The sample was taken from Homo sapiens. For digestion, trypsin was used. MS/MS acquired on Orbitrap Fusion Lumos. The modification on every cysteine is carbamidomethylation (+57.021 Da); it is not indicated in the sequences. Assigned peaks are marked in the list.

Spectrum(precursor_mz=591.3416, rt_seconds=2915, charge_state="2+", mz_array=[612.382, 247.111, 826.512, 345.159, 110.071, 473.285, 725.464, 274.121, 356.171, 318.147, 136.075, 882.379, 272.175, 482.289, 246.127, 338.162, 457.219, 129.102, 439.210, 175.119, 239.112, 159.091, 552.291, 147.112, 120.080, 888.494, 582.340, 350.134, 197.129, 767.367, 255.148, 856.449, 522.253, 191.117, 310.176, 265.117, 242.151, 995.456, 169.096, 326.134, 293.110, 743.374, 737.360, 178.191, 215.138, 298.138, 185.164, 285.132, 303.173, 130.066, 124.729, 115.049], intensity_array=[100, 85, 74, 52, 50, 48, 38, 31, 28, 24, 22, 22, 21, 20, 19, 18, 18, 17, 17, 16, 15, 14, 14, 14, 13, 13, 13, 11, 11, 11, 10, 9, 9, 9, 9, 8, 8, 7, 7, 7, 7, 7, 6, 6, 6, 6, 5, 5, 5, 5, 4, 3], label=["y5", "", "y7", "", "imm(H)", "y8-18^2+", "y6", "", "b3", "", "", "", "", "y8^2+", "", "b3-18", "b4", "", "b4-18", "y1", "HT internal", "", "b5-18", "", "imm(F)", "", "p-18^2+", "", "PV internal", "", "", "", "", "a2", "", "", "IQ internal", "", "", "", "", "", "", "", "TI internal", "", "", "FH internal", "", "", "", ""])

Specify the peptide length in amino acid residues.
Residues: 10.

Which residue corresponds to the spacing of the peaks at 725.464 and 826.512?
They sit 101.048 apart, and that matches threonine (T) (residue mass 101.048).

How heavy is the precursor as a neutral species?
1180.669 Da, where the mass equals 2 times (m/z − 1.00728).

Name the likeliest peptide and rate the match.
AFHTIPVIQR (prob. 0.99)

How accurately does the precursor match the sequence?
The m/z calculates to 591.3431, so the error is -2.6 ppm.